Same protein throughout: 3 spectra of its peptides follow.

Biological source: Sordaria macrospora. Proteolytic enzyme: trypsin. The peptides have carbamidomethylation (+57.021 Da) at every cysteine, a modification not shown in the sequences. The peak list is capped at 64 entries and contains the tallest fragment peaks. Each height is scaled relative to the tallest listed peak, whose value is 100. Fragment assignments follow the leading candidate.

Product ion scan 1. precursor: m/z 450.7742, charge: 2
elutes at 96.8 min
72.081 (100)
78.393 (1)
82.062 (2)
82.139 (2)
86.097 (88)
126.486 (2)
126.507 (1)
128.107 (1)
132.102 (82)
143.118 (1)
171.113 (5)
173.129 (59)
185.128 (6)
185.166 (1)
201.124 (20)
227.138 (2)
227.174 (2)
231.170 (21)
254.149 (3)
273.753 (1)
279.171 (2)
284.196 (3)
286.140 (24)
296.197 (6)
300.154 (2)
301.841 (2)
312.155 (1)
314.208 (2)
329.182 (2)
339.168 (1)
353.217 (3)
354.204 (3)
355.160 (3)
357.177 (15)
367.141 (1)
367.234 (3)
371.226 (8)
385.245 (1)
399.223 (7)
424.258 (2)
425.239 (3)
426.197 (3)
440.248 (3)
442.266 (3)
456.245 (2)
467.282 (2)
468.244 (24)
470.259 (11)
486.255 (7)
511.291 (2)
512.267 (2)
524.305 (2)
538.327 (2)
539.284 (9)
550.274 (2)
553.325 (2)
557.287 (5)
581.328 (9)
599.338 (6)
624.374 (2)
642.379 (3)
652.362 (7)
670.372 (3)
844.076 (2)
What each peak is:
  72.081 immonium V
  86.097 immonium L/I
  132.102 y1+
  143.118 internal LG-CO
  171.113 internal LG
  173.129 a2+
  185.128 internal LA
  201.124 b2+
  227.174 internal IL
  231.170 y2+
  284.196 y3-H2O+
  286.140 internal LGD
  296.197 b3-H2O+
  300.154 internal DLA
  314.208 b3+
  353.217 b4-H2O+
  357.177 internal GDLA
  371.226 b4+
  399.223 internal ILGD
  442.266 precursor-NH3++
  468.244 b5-H2O+
  486.255 b5+
  581.328 b6-H2O+
  599.338 b6+
  642.379 a7+
  652.362 b7-H2O+
  670.372 b7+
Candidate: SILGDLAVL
Confidence: very high
Also possible: none found

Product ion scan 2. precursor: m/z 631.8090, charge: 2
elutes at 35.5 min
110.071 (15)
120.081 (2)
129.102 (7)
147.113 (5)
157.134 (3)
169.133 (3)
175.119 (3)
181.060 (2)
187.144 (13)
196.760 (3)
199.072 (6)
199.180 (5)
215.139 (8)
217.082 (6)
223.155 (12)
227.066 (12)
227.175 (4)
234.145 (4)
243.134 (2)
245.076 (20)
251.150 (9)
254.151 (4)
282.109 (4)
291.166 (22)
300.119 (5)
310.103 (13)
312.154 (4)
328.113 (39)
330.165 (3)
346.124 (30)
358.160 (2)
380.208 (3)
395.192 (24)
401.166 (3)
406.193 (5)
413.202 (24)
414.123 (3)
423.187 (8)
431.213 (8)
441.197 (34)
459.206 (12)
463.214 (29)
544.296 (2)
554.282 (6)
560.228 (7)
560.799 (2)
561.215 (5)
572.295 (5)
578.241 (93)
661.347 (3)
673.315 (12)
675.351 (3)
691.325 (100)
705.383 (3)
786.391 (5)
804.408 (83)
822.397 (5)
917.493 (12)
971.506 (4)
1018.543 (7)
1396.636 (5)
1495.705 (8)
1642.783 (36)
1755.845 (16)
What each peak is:
  129.102 y1-H2O+
  147.113 y1+
  187.144 internal TI-CO
  199.180 internal II-CO
  215.139 internal TI
  217.082 a2+
  227.066 b2-H2O+
  227.175 internal II
  234.145 y2+
  245.076 b2+
  291.166 y3+
  312.154 internal DTI-H2O
  328.113 b3-H2O+
  330.165 internal DTI
  346.124 b3+
  401.166 internal LN[Deamidated]GD
  406.193 y4+
  431.213 a4+
  441.197 b4-H2O+
  459.206 b4+
  463.214 y5+
  544.296 a5+
  554.282 b5-H2O+
  560.228 y6-H2O+
  561.215 y6-NH3+
  572.295 b5+
  578.241 y6+
  673.315 y7-H2O+
  691.325 y7+
  786.391 y8-H2O+
  804.408 y8+
  917.493 y9+
  1018.543 y10+
Candidate: EDTIILN[Deamidated]GDGSK
Confidence: very high
Also possible: none found

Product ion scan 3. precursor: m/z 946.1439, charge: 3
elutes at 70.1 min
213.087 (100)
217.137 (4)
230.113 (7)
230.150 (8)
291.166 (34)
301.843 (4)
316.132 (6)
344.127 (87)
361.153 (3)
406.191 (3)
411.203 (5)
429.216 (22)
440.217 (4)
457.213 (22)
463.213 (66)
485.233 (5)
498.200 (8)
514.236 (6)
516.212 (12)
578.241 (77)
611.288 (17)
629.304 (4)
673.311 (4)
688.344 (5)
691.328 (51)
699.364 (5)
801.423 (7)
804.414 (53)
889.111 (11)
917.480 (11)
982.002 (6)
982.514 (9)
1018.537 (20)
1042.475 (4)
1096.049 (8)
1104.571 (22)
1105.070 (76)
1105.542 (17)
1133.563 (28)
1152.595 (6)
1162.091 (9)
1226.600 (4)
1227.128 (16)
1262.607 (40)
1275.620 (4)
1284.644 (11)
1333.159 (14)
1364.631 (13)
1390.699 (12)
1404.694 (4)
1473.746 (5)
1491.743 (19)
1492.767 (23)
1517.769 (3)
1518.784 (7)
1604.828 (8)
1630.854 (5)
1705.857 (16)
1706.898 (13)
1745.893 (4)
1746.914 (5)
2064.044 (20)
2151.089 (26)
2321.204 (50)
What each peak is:
  213.087 internal PD
  230.150 internal TK
  291.166 y3+
  344.127 internal PDM
  406.191 y4+
  457.213 internal PDML
  463.213 y5+
  498.200 b5-H2O+
  516.212 b5+
  578.241 y6+
  611.288 b6-H2O+
  629.304 b6+
  673.311 y7-H2O+
  691.328 y7+
  804.414 y8+
  917.480 y9+
  982.002 y19++
  1018.537 y10+
  1096.049 y22-NH3++
  1104.571 y22++
  1133.563 y11+
  1152.595 y23-NH3++
  1262.607 y12+
  1275.620 y25-NH3++
  1390.699 y13+
  1473.746 y14-H2O+
  1491.743 y14+
  1604.828 y15+
  1705.857 y16+
  2064.044 y20+
  2151.089 y21+
  2321.204 y23+
Candidate: ATPDMLGSTGSITITKEDTIILN[Deamidated]GDGSK
Confidence: very high
Also possible: none found

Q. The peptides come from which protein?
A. Heat shock protein 60 (SMACR_02337, A0A8S8ZTK5).

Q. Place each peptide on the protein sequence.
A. SILGDLAVL (310-318), ATPDMLGSTGSITITKEDTIILNGDGSK (335-362), EDTIILNGDGSK (351-362).

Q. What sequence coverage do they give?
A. The protein has 574 residues and they cover 37 of them (6%).